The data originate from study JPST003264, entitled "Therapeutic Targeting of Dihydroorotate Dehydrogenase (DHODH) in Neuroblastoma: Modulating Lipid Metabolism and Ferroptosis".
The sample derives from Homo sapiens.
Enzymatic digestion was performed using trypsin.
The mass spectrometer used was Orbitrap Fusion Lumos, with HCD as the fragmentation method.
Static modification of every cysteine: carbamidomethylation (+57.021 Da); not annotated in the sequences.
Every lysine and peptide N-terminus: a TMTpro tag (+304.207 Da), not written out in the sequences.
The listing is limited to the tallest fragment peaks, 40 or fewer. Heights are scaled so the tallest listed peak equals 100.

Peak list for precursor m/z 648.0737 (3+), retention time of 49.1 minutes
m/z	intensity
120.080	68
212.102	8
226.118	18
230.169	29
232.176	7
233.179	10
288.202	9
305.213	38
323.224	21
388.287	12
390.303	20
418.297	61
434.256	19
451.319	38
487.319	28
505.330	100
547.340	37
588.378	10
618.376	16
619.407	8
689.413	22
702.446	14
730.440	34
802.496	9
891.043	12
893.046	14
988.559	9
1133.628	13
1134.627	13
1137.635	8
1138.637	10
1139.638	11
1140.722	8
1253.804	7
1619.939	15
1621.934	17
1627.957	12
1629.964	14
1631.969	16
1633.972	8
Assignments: 418.297 [b1], 451.319 [y1], 305.213 [whole tag], 547.340 [b2], 689.413 [b4], 390.303 [a1], 618.376 [b3], 802.496 [b5], 988.559 [b7], 1140.722 [y5], 1253.804 [y6]
Peptide: LEAALGEAKK
Confidence: secure, 99%
Theoretical neutral mass: 1941.2080 Da
Explained intensity: 32%
Backbone bonds with an ion: 7 of 9